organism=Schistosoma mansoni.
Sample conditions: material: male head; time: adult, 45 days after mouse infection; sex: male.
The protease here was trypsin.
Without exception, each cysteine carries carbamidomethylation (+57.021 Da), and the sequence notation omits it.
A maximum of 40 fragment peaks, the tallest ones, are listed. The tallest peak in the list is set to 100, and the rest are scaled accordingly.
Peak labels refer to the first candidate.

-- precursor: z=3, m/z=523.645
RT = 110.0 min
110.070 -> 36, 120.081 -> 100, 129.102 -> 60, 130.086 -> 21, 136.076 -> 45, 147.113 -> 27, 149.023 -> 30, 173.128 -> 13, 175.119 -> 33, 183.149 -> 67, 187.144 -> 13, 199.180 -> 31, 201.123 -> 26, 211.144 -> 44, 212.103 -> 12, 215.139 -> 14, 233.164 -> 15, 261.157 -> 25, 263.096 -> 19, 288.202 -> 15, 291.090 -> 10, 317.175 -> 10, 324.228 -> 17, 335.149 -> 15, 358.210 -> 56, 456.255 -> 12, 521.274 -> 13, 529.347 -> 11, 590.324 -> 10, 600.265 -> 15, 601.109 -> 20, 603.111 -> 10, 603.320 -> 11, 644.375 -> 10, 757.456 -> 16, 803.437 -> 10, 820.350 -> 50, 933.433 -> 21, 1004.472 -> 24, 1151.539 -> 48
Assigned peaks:
y1: 147.113
y2: 261.157
y3: 358.210
y4: 521.274
y1-H2O: 129.102
y1-NH3: 130.086
imm Y: 136.076
Call: LCKPLLPILYPNK
Est. probability: 90%
Close rivals: n/a
Modified residues: only the fixed ones
Monoisotopic mass: 1567.9160 Da
Share of listed intensity explained: 24%
Bond coverage: 4 of 12
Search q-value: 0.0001
Likely interfering peptide: LPPLFAIGYHQCR (3+, m/z 524.61): y1 175.119, b2 211.144, y2 335.149, y4 600.265, y6 820.350, y7 933.433, y8 1004.472, y9 1151.539